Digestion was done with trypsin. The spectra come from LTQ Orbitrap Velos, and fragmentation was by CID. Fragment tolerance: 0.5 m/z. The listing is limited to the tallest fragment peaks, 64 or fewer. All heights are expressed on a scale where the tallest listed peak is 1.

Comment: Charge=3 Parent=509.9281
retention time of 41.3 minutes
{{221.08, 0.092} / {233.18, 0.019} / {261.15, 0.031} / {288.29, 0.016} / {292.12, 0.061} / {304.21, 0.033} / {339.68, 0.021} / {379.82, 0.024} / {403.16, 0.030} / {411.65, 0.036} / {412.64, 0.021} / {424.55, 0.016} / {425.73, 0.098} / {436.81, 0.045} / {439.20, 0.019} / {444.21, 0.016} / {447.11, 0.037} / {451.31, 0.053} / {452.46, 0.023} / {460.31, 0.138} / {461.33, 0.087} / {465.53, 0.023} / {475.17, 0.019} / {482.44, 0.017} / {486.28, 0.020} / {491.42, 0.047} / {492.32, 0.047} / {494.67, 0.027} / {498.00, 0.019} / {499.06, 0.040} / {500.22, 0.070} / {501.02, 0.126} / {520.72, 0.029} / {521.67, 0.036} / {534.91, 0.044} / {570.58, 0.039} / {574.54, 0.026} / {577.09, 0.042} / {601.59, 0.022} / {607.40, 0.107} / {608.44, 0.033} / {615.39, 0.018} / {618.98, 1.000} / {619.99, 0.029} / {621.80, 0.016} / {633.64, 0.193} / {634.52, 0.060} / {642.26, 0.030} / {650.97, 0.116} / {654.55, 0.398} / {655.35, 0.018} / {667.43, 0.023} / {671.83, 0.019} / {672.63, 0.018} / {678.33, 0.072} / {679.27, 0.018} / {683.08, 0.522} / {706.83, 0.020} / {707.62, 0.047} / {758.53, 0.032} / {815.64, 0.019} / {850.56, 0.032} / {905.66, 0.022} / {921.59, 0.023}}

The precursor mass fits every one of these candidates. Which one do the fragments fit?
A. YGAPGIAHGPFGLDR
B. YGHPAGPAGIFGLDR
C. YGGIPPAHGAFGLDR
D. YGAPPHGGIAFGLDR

(D)
b and y ion matches: 15 for A, 13 for B, 17 for C and 22 for D.

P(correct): 0.99
Fragment assignments: 403.16 = y3+ +LDR, 460.31 = y4+ +G, 607.40 = y5+ +F, 678.33 = y6+ +A, 339.68 = y6++, 618.98 = y12++, 654.55 = y13++ +A, 683.08 = y14++ +G, 221.08 = b2+ +YG, 292.12 = b3+ +A, 486.28 = b5+ +PP, 425.73 = b9++, 921.59 = b10+ +A, 534.91 = b11++ +F, 608.44 = y5+ 13C, 679.27 = y6+ 13C